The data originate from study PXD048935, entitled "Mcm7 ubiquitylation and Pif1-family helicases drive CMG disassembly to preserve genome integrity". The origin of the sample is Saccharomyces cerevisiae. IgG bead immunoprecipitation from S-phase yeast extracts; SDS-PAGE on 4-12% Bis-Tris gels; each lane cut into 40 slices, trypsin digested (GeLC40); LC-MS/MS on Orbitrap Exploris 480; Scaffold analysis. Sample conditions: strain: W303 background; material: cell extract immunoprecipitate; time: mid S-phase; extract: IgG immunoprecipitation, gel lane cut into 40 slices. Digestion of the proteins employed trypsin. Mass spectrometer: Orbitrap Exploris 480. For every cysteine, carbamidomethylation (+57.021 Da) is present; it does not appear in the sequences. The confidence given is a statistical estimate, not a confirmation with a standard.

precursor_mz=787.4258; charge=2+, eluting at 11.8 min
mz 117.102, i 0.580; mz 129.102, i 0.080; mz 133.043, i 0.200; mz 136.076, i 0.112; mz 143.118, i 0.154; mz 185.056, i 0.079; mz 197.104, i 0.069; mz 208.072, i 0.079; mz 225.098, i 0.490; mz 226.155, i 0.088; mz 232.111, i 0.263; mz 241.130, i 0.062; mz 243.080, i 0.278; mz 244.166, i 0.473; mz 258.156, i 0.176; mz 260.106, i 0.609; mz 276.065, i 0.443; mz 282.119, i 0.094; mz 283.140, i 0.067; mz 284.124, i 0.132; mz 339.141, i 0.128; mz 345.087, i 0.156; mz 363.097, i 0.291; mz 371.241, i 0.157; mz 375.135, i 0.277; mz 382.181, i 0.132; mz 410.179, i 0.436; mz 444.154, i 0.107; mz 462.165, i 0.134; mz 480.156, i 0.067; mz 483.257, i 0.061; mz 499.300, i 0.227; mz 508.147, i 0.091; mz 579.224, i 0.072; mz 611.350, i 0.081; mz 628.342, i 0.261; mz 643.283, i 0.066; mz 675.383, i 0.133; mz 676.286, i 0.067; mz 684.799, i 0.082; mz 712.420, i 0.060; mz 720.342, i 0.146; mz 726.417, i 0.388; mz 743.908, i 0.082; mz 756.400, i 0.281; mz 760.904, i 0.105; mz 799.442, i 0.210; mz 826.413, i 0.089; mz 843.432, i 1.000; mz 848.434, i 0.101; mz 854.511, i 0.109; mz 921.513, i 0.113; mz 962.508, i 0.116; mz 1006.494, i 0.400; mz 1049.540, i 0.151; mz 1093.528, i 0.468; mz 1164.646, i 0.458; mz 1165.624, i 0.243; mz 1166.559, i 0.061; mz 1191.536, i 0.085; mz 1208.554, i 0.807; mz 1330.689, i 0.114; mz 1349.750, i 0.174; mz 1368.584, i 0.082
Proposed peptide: SHGGAPNVKPGQSLPK, confident
Modifications: none | Formula: C68H112N22O21 | Calculated mass: 1572.8372 Da | Precursor error: -0.1 ppm | Share of listed intensity explained: 26% | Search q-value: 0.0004 | Organism: Saccharomyces cerevisiae | Neutral mass: 1572.837 Da
Matched peaks:
b2	225.098
y2	244.166
b5	410.179
y7	726.417
y14	1349.750
b8	720.342
y14²⁺	675.383
a5	382.181
b4	339.141
b14	1330.689
y8	854.511
b9	848.434
b3	282.119
y2-H2O	226.155
y15²⁺	743.908
y6-H2O	611.350
y1-H2O	129.102
a2	197.104
int. APN	283.140
int. PGQSL	483.257